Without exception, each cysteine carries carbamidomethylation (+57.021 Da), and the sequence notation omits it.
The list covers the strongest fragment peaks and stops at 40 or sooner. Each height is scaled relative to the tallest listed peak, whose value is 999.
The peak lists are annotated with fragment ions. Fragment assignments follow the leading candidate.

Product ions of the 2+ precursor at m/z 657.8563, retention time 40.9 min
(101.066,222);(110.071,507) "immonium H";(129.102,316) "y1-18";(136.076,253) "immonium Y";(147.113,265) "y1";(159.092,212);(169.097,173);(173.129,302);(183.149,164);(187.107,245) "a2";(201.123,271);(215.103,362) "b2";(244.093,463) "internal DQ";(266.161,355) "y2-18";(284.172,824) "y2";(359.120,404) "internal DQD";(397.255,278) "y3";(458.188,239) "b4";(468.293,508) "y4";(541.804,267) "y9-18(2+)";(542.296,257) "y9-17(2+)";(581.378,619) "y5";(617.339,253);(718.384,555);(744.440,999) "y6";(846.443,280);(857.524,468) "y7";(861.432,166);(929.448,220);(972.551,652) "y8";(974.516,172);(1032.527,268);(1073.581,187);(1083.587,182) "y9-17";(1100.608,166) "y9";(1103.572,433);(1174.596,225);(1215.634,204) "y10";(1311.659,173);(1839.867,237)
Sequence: VDQDLYLAIHK
Certainty: 99%
Close rivals: none found
Chemical formula: C60H95N15O18
Share of listed intensity explained: 66%
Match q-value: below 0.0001
Protein match: FAD-binding PCMH-type domain-containing protein (SMACR_08600, A0A8S8ZRG8)
Position in protein: 363-373
Likely also present: ISDLETHAAWQTNINTR/3 at m/z 657.33, with b2 201.123, y5 617.339, y6 718.384, y7 846.443, y8 1032.527, y10 1174.596, y11 1311.659

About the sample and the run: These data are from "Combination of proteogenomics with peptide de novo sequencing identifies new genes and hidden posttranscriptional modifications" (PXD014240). The sample was sourced from Sordaria macrospora. Experimental condition: strain: R19027 (wild type); genotype: wild type; genome: PRJNA391581; material: mycelium; time: 7 days; medium: BMM liquid medium; method: trypsin digestion, pH 8. The digesting enzyme was trypsin.